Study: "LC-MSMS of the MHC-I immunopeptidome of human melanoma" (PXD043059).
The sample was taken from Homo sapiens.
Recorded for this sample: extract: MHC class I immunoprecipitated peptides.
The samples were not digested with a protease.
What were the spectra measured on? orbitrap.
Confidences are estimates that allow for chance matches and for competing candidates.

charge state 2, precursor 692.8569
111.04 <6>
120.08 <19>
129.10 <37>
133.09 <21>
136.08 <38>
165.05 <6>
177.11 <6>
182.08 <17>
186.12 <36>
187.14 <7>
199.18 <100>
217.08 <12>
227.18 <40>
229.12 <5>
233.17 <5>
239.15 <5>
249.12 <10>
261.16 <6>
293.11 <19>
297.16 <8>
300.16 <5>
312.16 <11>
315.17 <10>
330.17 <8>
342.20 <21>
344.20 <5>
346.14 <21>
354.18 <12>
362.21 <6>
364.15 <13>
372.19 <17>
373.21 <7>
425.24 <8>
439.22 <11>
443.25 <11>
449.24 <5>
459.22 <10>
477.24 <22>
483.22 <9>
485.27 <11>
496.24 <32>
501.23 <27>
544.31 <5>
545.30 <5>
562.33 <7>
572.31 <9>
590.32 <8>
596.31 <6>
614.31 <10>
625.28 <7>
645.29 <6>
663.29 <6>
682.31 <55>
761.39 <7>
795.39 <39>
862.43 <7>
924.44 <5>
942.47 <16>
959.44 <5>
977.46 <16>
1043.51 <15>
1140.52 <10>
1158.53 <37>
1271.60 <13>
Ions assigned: {"imm F": 120.08, "imm Y": 136.08, "y1+": 182.08, "GK internal": 186.12, "a2+": 199.18, "DT internal": 217.08, "b2+": 227.18, "LD internal": 229.12, "FI-CO internal": 233.17, "TF internal": 249.12, "FI internal": 261.16, "y2-H2O+": 293.11, "EGK-H2O internal": 297.16, "IGE internal": 300.16, "LDT-H2O internal": 312.16, "EGK internal": 315.17, "LDT internal": 330.17, "b3+": 342.20, "TFI-H2O internal": 344.20, "DTF-H2O internal": 346.14, "TFI internal": 362.21, "DTF internal": 364.15, "GEGK internal": 372.19, "b4-H2O+": 425.24, "y3+": 439.22, "b4+": 443.25, "LDTF internal": 477.24, "y4+": 496.24, "a5+": 562.33, "b5-H2O+": 572.31, "b5+": 590.32, "y5+": 625.28, "y6+": 682.31, "y7+": 795.39, "y8+": 942.47, "y9+": 1043.51, "y10-H2O+": 1140.52, "y10+": 1158.53}
Top hit: LLDTFIGEGKEY, very strong
Molecular formula: C64H97N13O21; Precursor mass error: +5.1 ppm; Backbone bonds with an ion: 9 of 11; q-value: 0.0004; From protein: UTP--glucose-1-phosphate uridylyltransferase (UGP2, Q16851); Measured neutral mass: 1383.699 Da; Stretches of unproven order: K10-E11